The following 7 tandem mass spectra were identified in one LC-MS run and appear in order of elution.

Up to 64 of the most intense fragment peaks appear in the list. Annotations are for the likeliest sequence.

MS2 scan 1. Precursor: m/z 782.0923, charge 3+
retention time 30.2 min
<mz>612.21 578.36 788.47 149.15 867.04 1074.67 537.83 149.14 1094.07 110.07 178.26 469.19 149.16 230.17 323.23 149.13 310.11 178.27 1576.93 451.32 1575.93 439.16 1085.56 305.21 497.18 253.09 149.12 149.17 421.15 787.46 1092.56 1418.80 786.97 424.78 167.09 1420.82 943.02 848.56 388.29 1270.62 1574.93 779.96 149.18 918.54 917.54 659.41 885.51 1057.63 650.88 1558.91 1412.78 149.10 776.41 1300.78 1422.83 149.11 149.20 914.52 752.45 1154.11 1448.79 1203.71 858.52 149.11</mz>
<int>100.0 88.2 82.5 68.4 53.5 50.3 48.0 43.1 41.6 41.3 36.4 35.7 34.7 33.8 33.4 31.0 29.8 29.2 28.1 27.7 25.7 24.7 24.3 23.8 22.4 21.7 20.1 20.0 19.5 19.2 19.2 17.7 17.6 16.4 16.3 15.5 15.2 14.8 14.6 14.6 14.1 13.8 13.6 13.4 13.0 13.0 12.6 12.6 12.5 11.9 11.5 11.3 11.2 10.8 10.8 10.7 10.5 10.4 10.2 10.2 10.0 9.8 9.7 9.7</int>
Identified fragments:
- 451.32: y1
- 848.56: y4
- 424.78: y4++
- 1074.67: y6
- 537.83: y6++
- 1203.71: y7
- 867.04: y9++
- 497.18: b4
- 612.21: b5
- 1270.62: b8
- 1057.63: y6-NH3
- 858.52: y9-NH3++
- 469.19: a4
- 776.41: precursor-NH3+++
- 310.11: int(GHD)
- 439.16: int(EGHD)
- 659.41: int(PK[TMTpro]E)
- 885.51: int(PK[TMTpro]EPE)
- 110.07: immonium H
- 305.21: whole tag
Sequence: [Acetyl]-MEGHDPK[TMTpro]EPEQLRK[TMTpro] (prob. 0.90)
Monoisotopic mass: 2343.2502 Da | Mass error: +2.1 ppm | Matched intensity: 36% | Protein match: Heterogeneous nuclear ribonucleoprotein A3 (Gm6793, B2RXM2) | Order not shown by the fragments: M1-H4, P6-K7, P9-E10, Q11-R13

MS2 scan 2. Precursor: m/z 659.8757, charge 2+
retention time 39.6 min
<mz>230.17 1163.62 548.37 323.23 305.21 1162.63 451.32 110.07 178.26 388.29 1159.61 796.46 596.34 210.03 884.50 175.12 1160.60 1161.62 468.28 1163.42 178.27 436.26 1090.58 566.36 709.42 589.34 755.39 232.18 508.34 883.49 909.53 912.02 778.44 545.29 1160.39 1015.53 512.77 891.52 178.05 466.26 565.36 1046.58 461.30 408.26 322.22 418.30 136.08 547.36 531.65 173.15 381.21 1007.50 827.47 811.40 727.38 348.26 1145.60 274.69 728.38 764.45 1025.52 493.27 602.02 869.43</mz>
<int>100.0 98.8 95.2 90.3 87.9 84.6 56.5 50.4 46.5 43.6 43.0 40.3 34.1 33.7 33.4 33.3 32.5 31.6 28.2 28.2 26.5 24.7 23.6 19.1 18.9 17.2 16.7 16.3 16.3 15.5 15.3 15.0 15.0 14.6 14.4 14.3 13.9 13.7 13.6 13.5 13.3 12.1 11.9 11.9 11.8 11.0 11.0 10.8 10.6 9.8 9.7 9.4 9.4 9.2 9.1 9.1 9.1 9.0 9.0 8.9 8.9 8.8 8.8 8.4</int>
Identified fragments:
- 451.32: y1
- 508.34: y2
- 565.36: y3
- 883.49: y7
- 436.26: b1
- 493.27: b2
- 811.40: b6
- 408.26: a1
- 305.21: whole tag
Sequence: [TMTpro]-MGGGFGGK[TMTpro] (prob. 0.90)
Monoisotopic mass: 1317.7360 Da | Mass error: +0.6 ppm | Matched intensity: 15% | Protein match: Xanthine dehydrogenase/oxidase (Xdh, Q00519) | Order not shown by the fragments: G3-F5

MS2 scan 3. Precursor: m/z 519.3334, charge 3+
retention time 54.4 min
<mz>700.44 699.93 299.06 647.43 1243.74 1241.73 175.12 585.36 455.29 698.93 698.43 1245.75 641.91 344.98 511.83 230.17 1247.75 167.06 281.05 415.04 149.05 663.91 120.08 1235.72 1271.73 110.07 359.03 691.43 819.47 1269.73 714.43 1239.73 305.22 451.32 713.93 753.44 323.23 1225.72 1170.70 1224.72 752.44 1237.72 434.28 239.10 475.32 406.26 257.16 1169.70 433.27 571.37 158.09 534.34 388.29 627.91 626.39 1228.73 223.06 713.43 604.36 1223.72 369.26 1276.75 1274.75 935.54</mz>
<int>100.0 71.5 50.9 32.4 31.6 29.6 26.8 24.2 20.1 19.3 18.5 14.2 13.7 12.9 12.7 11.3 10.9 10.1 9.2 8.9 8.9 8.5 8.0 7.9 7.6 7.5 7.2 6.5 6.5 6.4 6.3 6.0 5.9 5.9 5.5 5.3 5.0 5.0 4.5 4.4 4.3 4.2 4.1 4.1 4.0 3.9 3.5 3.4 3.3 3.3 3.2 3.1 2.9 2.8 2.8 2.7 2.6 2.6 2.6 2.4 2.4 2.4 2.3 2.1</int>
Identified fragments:
- 175.12: y1
- 534.34: y4
- 647.43: y5
- 819.47: y7
- 369.26: b1++
- 455.29: b3++
- 511.83: b4++
- 585.36: b5++
- 641.91: b6++
- 158.09: y1-NH3
- 257.16: y2-NH3
- 120.08: immonium F
- 305.22: whole tag
Sequence: [TMTpro]-K[TMTpro]GDIFLVR (prob. 0.99)
Monoisotopic mass: 1554.9743 Da | Mass error: +2.6 ppm | Matched intensity: 22% | Protein match: Transitional endoplasmic reticulum ATPase (Vcp, Q01853) | Order not shown by the fragments: G2-D3

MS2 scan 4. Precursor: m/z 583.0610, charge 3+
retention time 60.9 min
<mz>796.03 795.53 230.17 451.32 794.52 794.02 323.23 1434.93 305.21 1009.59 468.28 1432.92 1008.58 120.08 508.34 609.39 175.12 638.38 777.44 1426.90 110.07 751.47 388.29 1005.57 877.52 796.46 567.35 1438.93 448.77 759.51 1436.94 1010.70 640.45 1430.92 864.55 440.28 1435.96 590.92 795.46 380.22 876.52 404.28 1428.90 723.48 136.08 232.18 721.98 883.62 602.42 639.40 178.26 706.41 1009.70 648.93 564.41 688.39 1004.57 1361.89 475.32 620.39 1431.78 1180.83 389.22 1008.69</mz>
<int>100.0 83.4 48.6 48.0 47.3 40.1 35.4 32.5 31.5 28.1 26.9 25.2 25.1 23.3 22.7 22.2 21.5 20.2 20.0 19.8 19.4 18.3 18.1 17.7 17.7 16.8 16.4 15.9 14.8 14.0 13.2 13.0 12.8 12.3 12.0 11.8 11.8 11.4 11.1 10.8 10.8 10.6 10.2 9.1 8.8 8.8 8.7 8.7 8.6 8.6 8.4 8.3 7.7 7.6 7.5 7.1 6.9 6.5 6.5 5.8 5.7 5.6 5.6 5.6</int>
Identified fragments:
- 451.32: y1
- 883.62: y2
- 1180.83: y5
- 590.92: y5++
- 640.45: y6++
- 468.28: b1
- 567.35: b2
- 638.38: b3
- 751.47: b4
- 864.55: b5
- 648.93: b6++
- 440.28: a1
- 136.08: immonium Y
- 305.21: whole tag
Sequence: [TMTpro]-YVALLK[TMTpro]K[TMTpro] (prob. 0.99)
Monoisotopic mass: 1746.1589 Da | Mass error: +1.3 ppm | Matched intensity: 20% | Protein match: Bifunctional glutamate/proline--tRNA ligase (Eprs1, Q8CGC7) | Order not shown by the fragments: none

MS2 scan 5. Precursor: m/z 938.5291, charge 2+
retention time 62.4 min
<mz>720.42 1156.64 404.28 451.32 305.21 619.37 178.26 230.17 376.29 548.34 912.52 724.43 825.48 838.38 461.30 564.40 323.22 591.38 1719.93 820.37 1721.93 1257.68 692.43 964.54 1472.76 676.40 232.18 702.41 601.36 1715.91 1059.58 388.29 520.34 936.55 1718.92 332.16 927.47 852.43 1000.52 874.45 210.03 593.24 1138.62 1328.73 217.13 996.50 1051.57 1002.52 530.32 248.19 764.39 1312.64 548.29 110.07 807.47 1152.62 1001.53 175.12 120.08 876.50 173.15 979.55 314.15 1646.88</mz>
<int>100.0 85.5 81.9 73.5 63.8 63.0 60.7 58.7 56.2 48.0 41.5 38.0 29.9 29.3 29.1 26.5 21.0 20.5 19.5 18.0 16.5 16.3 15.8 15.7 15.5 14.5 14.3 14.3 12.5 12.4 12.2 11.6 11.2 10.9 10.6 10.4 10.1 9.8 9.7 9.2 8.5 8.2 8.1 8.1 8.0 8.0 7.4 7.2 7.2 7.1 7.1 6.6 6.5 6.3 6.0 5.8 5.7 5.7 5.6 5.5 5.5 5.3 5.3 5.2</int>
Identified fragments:
- 451.32: y1
- 564.40: y2
- 724.43: y3
- 825.48: y4
- 912.52: y5
- 1059.58: y6
- 1156.64: y7
- 1257.68: y8
- 1328.73: y9
- 1472.76: y11
- 404.28: b1
- 461.30: b2
- 548.34: b3
- 619.37: b4
- 720.42: b5
- 964.54: b7
- 1051.57: b8
- 1152.62: b9
- 807.47: y4-H2O
- 1138.62: y7-H2O
- 530.32: b3-H2O
- 601.36: b4-H2O
- 702.41: b5-H2O
- 376.29: a1
- 520.34: a3
- 591.38: a4
- 692.43: a5
- 936.55: a7
- 314.15: int(PFS-H2O)
- 332.16: int(PFS)
- 593.24: int(PFSTC[Carbamidomethyl])
- 120.08: immonium F
- 305.21: whole tag
Sequence: [TMTpro]-VGSATPFSTC[Carbamidomethyl]LK[TMTpro] (prob. 0.99)
Monoisotopic mass: 1875.0421 Da | Mass error: +0.8 ppm | Matched intensity: 69% | Protein match: Alpha-sarcoglycan (Sgca, P82350) | Order not shown by the fragments: none

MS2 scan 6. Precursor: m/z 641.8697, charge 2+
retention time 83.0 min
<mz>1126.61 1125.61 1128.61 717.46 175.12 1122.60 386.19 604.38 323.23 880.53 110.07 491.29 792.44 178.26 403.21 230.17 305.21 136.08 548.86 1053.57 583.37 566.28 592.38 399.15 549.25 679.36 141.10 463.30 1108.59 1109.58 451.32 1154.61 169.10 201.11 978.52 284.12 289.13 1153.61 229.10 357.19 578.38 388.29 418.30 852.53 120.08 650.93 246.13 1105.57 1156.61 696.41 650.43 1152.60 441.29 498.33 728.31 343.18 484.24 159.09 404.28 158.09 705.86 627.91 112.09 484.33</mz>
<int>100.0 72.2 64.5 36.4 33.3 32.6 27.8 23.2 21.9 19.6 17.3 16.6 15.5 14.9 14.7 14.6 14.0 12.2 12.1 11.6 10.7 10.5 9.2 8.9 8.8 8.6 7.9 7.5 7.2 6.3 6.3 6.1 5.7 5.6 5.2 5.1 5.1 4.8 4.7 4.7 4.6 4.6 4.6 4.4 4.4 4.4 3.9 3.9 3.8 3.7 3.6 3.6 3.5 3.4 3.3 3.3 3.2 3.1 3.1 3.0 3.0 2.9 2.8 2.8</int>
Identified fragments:
- 175.12: y1
- 403.21: y3
- 566.28: y4
- 679.36: y5
- 792.44: y6
- 491.29: b1
- 604.38: b2
- 717.46: b3
- 880.53: b4
- 158.09: y1-NH3
- 289.13: y2-NH3
- 386.19: y3-NH3
- 549.25: y4-NH3
- 463.30: a1
- 852.53: a4
- 112.09: immonium R-NH3
- 136.08: immonium Y
- 159.09: immonium W
- 305.21: whole tag
Sequence: [TMTpro]-WLLYPMR (prob. 0.99)
Monoisotopic mass: 1281.7228 Da | Mass error: +1.6 ppm | Matched intensity: 33% | Protein match: Integrin alpha-7 (Itga7, Q61738) | Order not shown by the fragments: P5-M6

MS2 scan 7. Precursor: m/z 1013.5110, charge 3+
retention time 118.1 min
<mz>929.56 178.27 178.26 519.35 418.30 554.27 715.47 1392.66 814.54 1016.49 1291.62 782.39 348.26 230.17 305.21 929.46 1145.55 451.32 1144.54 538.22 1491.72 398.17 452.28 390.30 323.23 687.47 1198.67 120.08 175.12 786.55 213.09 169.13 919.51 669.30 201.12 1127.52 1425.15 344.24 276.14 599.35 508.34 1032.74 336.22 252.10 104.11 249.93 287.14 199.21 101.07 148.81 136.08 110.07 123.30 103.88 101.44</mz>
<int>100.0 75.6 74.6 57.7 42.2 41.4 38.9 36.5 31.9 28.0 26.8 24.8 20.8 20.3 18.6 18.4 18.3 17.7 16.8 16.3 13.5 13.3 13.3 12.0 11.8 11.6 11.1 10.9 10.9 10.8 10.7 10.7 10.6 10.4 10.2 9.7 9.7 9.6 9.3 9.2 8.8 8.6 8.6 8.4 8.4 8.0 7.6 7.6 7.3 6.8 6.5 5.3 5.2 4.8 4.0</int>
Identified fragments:
- 175.12: y1
- 554.27: y4
- 669.30: y5
- 782.39: y6
- 929.46: y7
- 1016.49: y8
- 1144.54: y9
- 1291.62: y10
- 1392.66: y11
- 1491.72: y12
- 418.30: b1
- 1127.52: y9-NH3
- 715.47: b4-CH4SO
- 814.54: b5-CH4SO
- 929.56: b6-CH4SO
- 390.30: a1
- 287.14: int(QGT)
- 101.07: immonium Q
- 120.08: immonium F
- 305.21: whole tag
- 1145.55: y9 iso1
Sequence: [TMTpro]-IM[Oxidation]TLVDPNGQGTVTFQSFIDFMTR (prob. 0.90)
Monoisotopic mass: 3037.5214 Da | Mass error: -3.4 ppm | Matched intensity: 50% | Protein match: Alpha-actinin-2 (Actn2, Q9JI91) | Order not shown by the fragments: M2-T12, F21-T23

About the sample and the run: This sample is of Mus musculus origin. Experimental condition: material: heart. Digestion: trypsin. Fragmentation was carried out by HCD, with Orbitrap Fusion Lumos as the instrument.